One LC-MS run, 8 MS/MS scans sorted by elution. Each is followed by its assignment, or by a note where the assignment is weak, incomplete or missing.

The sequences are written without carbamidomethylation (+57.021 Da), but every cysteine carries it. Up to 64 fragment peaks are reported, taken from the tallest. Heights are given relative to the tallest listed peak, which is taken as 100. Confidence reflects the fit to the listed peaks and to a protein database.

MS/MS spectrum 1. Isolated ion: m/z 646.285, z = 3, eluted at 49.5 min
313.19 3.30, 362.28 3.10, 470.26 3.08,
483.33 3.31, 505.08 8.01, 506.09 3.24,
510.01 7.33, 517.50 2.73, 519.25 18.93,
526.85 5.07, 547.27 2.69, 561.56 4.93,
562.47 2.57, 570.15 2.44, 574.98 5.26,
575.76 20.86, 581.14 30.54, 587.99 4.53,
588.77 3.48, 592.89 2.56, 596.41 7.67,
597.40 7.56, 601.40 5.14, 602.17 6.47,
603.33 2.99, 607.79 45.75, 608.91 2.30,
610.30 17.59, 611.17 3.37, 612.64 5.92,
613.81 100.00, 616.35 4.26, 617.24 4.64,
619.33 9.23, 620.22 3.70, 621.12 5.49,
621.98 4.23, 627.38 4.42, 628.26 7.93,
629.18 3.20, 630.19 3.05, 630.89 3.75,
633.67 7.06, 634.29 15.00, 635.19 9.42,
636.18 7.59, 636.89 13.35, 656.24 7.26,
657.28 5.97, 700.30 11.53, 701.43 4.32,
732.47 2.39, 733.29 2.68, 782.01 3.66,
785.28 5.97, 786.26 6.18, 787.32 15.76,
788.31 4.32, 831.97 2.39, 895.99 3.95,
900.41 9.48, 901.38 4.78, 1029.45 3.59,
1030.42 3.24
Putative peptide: S[Phospho]SRRS[Phospho]SSELSPEVVEK - 0.20; SS[Phospho]RRS[Phospho]SSELSPEVVEK - 0.20; S[Phospho]SRRSS[Phospho]SELSPEVVEK - 0.15; SS[Phospho]RRSS[Phospho]SELSPEVVEK - 0.15; other - 0.30
Same sequence; the site is what is uncertain.
Labelled peaks (first sequence):
313.19,b3-H3PO4
362.28,b6-H3PO4++
470.26,b8-H3PO4++
519.25,b8++
526.85,b9-H3PO4++
570.15,b10-H3PO4++
575.76,b9++
610.30,b10-H2O++
613.81,precursor-H3PO4+++
619.33,b10++
636.89,y12-H3PO4++
700.30,y6
701.43,y6 isotope
787.32,y7
788.31,y7 isotope
900.41,y8
901.38,y8 isotope
1029.45,y9

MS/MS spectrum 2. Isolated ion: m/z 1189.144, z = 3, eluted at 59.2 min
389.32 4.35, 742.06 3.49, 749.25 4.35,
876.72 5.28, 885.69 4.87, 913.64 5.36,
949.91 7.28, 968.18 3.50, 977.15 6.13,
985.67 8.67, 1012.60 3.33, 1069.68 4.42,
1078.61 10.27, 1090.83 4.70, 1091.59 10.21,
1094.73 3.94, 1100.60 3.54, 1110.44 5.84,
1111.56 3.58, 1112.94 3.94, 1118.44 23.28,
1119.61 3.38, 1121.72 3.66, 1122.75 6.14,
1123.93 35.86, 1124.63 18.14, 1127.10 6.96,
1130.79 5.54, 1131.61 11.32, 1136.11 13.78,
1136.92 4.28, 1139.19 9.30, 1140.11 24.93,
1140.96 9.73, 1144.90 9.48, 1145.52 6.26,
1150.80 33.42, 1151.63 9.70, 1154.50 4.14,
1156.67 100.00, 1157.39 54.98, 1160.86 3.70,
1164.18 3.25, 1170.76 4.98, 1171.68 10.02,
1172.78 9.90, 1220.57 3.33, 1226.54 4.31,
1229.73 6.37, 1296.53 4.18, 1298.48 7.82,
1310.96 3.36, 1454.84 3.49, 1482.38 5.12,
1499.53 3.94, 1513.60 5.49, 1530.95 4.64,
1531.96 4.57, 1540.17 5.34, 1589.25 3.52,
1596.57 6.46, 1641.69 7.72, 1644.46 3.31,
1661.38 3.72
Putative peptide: GQDNQDSSHQESSLQQEAGEDSVS[Phospho]S[Phospho]GETVELK - 0.35; GQDNQDSSHQESSLQQEAGEDS[Phospho]VSS[Phospho]GETVELK - 0.15; GQDNQDSSHQESSLQQEAGEDS[Phospho]VS[Phospho]SGETVELK - 0.15; GQDNQDSSHQESSLQQEAGEDSVS[Phospho]SGET[Phospho]VELK - 0.10; other - 0.25
Same sequence; the site is what is uncertain.
Labelled peaks (first sequence):
389.32,y3
949.91,b17++
985.67,b18++
1078.61,b20++
1091.59,y9-H2O
1110.44,y10-H3PO4
1111.56,y10-H3PO4 isotope
1118.44,y20-NH3++ or y20-H2O++
1136.11,b21++
1156.67,precursor-H3PO4+++
1226.54,b11
1296.53,b12-NH3
1454.84,y26++
1513.60,b14
1540.17,b29-H3PO4++
1589.25,b29++
1596.57,y14
1661.38,b31-H3PO4++

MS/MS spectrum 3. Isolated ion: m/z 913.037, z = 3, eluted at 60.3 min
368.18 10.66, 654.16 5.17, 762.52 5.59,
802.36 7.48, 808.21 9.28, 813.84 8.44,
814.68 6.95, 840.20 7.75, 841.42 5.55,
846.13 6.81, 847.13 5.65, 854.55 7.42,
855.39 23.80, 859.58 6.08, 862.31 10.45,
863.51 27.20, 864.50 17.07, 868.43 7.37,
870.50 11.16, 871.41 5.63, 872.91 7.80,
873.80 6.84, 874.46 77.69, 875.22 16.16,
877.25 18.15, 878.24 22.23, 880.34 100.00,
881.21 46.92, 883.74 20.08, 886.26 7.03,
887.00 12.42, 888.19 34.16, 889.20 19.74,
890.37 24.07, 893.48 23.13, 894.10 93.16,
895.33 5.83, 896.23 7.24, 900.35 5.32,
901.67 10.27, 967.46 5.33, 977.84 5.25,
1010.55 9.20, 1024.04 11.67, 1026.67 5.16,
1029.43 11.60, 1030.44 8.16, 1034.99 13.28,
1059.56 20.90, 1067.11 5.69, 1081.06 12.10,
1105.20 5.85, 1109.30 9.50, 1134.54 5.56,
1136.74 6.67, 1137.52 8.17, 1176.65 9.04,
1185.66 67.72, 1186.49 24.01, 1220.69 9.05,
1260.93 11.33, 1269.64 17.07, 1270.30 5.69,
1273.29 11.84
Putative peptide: AQPAPPELNSES[Phospho]EDYS[Phospho]PSSSETVR - 0.55; AQPAPPELNS[Phospho]ESEDYS[Phospho]PSSSETVR - 0.10; other - 0.35
Same sequence; the site is what is uncertain.
Labelled peaks (first sequence):
368.18,b4
802.36,y13++
862.31,y8
880.34,precursor-H3PO4+++
967.46,y16++
977.84,b17-H2O++
1024.04,y17++
1029.43,y9
1134.54,b11
1176.65,y20-H2O++
1185.66,y20++
1220.69,y22-H3PO4++ or y21++
1269.64,y22++
1273.29,b23-H2O++

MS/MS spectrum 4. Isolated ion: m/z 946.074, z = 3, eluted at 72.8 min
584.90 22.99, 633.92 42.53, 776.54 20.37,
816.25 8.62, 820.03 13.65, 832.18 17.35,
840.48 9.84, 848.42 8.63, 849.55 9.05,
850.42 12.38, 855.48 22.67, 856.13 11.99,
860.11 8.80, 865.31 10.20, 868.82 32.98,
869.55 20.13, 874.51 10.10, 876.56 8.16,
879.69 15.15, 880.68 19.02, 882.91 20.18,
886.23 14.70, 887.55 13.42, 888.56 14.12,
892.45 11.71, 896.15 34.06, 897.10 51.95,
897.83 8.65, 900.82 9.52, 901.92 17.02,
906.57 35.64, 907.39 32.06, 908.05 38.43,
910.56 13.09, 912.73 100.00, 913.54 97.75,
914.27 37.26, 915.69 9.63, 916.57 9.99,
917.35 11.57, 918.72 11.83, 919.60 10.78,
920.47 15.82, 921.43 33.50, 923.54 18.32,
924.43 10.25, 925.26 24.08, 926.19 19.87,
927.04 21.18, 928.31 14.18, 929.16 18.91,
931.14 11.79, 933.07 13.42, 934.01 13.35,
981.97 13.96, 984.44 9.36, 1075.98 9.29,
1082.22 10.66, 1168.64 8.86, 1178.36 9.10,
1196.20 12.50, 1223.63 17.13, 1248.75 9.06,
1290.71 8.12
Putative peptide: S[Phospho]SSCGDAELLGQATLPVGS[Phospho]PSRPM[Oxidation]SR - 0.20; SSS[Phospho]CGDAELLGQATLPVGS[Phospho]PSRPM[Oxidation]SR - 0.15; SS[Phospho]SCGDAELLGQATLPVGS[Phospho]PSRPM[Oxidation]SR - 0.15; S[Phospho]SSCGDAELLGQATLPVGSPSRPM[Oxidation]S[Phospho]R - 0.10; other - 0.40
Same sequence; the site is what is uncertain.
Labelled peaks (first sequence):
633.92,y11++
776.54,y14++
840.48,y15++
868.82,y16++
912.73,b18++
981.97,y18++
1082.22,y20++

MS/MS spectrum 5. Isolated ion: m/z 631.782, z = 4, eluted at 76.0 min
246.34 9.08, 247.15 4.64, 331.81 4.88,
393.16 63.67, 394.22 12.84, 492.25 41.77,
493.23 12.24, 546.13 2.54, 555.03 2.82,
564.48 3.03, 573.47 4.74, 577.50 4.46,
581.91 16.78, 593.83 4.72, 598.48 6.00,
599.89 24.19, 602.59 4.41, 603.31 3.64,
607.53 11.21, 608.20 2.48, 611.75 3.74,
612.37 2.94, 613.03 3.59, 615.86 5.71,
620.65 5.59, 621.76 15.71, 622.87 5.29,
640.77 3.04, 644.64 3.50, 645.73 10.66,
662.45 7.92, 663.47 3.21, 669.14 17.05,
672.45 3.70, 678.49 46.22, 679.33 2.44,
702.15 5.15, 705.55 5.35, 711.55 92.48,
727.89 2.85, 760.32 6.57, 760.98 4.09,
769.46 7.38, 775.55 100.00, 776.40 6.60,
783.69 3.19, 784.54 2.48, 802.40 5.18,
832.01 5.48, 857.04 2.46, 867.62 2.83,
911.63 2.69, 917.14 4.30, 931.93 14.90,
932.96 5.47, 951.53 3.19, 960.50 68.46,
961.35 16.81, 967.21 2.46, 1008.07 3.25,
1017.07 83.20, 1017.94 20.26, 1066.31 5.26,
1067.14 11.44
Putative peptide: S[Phospho]LPELDRDKSDSET[Phospho]EGLVFAR - 0.50; S[Phospho]LPELDRDKSDS[Phospho]ETEGLVFAR - 0.25; S[Phospho]LPELDRDKS[Phospho]DSETEGLVFAR - 0.10; SLPELDRDKS[Phospho]DSET[Phospho]EGLVFAR - 0.10
Same sequence; the site is what is uncertain.
Protein: Erythrocyte membrane protein band 4.1 like 1 (Epb41l1, E9PV14)
Residues: 1316-1336
Labelled peaks (first sequence):
246.34,y2
393.16,y3
394.22,y3 isotope
492.25,y4
493.23,y4 isotope
607.53,precursor-H3PO4++++
621.76,b15+++
645.73,b17-H3PO4+++
662.45,y6
669.14,b11++
678.49,b17+++
711.55,b18+++
911.63,b16-H3PO4++
931.93,b15++
960.50,b16++
1017.07,b17++

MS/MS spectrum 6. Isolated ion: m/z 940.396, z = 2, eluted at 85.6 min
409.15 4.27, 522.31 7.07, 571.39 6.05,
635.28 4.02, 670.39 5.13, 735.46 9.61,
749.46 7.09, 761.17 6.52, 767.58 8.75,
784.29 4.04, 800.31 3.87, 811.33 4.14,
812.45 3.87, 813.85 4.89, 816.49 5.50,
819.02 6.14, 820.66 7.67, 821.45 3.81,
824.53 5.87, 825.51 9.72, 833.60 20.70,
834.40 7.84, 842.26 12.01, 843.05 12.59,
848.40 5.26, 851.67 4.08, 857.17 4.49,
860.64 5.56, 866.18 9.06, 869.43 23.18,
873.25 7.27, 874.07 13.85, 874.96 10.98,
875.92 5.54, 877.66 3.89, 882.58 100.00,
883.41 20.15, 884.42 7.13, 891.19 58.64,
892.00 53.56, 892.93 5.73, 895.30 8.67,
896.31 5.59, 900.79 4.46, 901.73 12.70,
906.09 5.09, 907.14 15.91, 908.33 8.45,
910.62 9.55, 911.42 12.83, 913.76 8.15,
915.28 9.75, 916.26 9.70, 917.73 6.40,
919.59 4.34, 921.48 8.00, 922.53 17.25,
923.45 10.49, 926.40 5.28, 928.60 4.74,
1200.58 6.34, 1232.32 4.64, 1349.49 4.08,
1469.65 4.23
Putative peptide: DQATS[Phospho]MS[Phospho]HINLLFSR - 0.65; DQAT[Phospho]SMS[Phospho]HINLLFSR - 0.25; DQAT[Phospho]S[Phospho]MSHINLLFSR - 0.05
Same sequence; the site is what is uncertain.
Protein: Family with sequence similarity 171, member A1 (Fam171a1, A2ATK9)
Residues: 354-368
Labelled peaks (first sequence):
409.15,y3
522.31,y4
635.28,y5
749.46,y6
819.02,y13++
874.07,y14-H2O++
882.58,y14++
891.19,precursor-H3PO4++

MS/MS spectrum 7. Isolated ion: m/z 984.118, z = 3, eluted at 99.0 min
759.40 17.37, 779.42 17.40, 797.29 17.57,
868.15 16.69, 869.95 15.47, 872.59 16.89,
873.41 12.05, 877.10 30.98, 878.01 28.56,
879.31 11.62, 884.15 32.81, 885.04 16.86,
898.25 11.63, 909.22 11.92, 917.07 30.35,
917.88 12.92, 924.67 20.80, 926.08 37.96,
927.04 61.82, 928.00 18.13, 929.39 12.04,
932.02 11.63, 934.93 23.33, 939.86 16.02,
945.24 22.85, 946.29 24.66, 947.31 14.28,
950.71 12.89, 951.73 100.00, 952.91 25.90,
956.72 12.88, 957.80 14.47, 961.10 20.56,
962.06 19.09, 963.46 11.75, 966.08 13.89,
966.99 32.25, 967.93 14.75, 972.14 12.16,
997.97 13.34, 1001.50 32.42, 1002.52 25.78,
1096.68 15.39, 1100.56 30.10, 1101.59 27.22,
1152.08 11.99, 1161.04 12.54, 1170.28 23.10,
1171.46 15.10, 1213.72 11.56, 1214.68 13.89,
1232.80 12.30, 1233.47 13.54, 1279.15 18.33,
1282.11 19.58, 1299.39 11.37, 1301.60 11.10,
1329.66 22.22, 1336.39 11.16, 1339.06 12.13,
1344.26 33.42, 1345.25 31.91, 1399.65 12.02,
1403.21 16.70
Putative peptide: RLSNGS[Phospho]IDSTDDTS[Phospho]QIVELQELLEK - 0.10; RLSNGSIDS[Phospho]TDDTS[Phospho]QIVELQELLEK - 0.10; RLSNGS[Phospho]IDS[Phospho]TDDTSQIVELQELLEK - 0.10; RLS[Phospho]NGSIDSTDDTS[Phospho]QIVELQELLEK - 0.10; other - 0.60
Same sequence; the site is what is uncertain.
Labelled peaks (first sequence):
759.40,y6
872.59,y7
873.41,y7 isotope
877.10,b16-H3PO4++
917.07,b16-H2O++
926.08,b16++
951.73,precursor-H3PO4+++
1001.50,y8
1002.52,y8 isotope
1096.68,b19++
1100.56,y9
1213.72,y10
1232.80,b22-H3PO4++

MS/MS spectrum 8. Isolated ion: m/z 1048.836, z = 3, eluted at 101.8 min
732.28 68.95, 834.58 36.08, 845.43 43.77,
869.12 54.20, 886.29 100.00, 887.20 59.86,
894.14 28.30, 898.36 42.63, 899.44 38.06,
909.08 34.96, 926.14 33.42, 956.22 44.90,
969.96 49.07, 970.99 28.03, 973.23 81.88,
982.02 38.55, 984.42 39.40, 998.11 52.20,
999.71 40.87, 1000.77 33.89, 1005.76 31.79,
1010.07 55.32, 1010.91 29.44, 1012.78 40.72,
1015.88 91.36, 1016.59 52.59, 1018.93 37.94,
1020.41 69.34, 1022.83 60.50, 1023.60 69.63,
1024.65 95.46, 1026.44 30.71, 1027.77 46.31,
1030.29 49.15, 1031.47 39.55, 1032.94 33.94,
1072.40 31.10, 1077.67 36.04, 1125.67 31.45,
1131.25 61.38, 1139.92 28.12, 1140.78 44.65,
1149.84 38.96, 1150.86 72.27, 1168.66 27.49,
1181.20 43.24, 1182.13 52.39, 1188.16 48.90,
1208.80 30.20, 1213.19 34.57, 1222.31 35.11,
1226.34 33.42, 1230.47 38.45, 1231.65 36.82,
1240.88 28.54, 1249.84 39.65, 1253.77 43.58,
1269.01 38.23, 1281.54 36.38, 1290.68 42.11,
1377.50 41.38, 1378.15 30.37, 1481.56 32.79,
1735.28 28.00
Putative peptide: APLPPPLPEEVIPQPDSS[Phospho]LEILPEDEDGA - 0.30; APLPPPLPEEVIPQPDS[Phospho]SLEILPEDEDGA - 0.30; other - 0.40
Same sequence; the site is what is uncertain.
Labelled peaks (first sequence):
732.28,y7
845.43,y8
973.23,b18++
1016.59,precursor-H3PO4+++
1140.78,b11
1150.86,b21++
1253.77,b12
1378.15,b25++

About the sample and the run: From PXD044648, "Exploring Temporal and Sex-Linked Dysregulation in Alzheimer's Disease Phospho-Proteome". Sample from Mus musculus. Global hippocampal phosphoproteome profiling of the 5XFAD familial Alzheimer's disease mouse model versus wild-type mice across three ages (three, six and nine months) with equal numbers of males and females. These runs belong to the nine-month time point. The sample: material: hippocampus; time: 9 months of age; extract: TiO2-enriched phosphopeptides. Digestion: trypsin. Instrument used: LTQ Orbitrap Elite. Fragmentation used: CID. Low-resolution MS/MS; allow 0.5 m/z on fragment masses.